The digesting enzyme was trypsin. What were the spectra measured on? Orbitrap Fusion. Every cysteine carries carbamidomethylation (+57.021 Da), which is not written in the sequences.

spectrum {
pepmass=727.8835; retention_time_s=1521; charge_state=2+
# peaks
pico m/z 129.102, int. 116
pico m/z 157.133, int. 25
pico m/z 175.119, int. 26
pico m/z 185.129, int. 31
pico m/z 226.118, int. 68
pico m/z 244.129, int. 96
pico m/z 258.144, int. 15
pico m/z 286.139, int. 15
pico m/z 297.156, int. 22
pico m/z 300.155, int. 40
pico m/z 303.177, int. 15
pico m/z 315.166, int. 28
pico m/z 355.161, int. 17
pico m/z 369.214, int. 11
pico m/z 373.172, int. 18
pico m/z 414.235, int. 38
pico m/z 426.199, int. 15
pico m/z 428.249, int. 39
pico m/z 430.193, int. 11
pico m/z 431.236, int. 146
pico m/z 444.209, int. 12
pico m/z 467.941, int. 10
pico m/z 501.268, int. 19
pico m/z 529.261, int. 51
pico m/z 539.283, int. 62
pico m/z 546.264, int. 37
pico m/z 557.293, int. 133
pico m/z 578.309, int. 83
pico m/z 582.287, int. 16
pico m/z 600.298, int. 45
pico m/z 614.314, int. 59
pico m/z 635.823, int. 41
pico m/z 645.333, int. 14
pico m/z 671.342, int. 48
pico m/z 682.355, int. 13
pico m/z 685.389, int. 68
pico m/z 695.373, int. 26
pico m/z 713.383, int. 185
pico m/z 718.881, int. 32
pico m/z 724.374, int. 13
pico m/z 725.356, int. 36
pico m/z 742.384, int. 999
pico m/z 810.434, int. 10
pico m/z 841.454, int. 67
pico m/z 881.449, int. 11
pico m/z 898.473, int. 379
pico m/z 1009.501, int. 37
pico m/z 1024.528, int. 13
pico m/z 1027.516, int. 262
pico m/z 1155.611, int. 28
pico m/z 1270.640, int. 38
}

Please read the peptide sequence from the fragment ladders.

The uncharged mass of the precursor at m/z 727.8835 (2+) is 1453.752 Da.

y ladder, read from the C-terminal end, beginning with water plus a proton (19.018):
y1 175.119: +156.101 = R
y2 303.177: +128.058 = Q
y3 431.236: +128.059 = Q
y4 546.264: +115.028 = D
y5 645.333: +99.069 = V
y6 742.384: +97.051 = P
y7 841.454: +99.070 = V
y8 898.473: +57.019 = G
y9 1027.516: +129.043 = E
y10 1155.611: +128.095 = K
y11 1270.640: +115.029 = D
Delta mass, final y ion to intact peptide (MH+): 184.12 = possibly A + L/I (order not shown)

The b series goes from the N-terminus, and its starting value is a proton (1.007):
b2 185.129: +184.122 = possibly A + L/I (order not shown)
b3 300.155: +115.026 = D
b4 428.249: +128.094 = K
b5 557.293: +129.044 = E
b6 614.314: +57.021 = G
b7 713.383: +99.069 = V
b8 810.434: +97.051 = P
b10 1024.528: +214.094 = possibly D + V (order not shown)
The gap from the last b ion to the whole peptide (MH+, less water) is 412.22, which corresponds to an unresolved gap

Reading, N- to C-terminus: [184.122]DKEGVPVDQQR (unresolved stretches are given as masses).

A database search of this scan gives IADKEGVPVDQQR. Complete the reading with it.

IA weighs 184.121, for the gap of 184.122.
Calculated mass 1453.753 Da; observed 1453.752 Da.

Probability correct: 99%
Interpreted peaks: y(1) (175.12); y(2) (303.18); y(3) (431.24); y(4) (546.26); y(5) (645.33); y(6) (742.38); y(7) (841.45); y(8) (898.47); y(9) (1027.52); y(10) (1155.61); y(10)++ (578.31); y(11) (1270.64); y(11)++ (635.82); y(12)++ (671.34); b(2) (185.13); b(3) (300.16); b(4) (428.25); b(5) (557.29); b(6) (614.31); b(7) (713.38); b(8) (810.43); b(10) (1024.53); y(6)-H2O (724.37); y(6)-NH3 (725.36); y(8)-NH3 (881.45); y(9)-H2O (1009.50); b(5)-H2O (539.28); b(7)-H2O (695.37); a(2) (157.13); a(7) (685.39); precursor-H2O++ (718.88); int(DK) (244.13); int(KE) (258.14); int(EGV) (286.14); int(ADK) (315.17); int(DKE-H2O) (355.16); int(DKE) (373.17); int(KEGV) (414.24); int(DKEG) (430.19); int(ADKE) (444.21)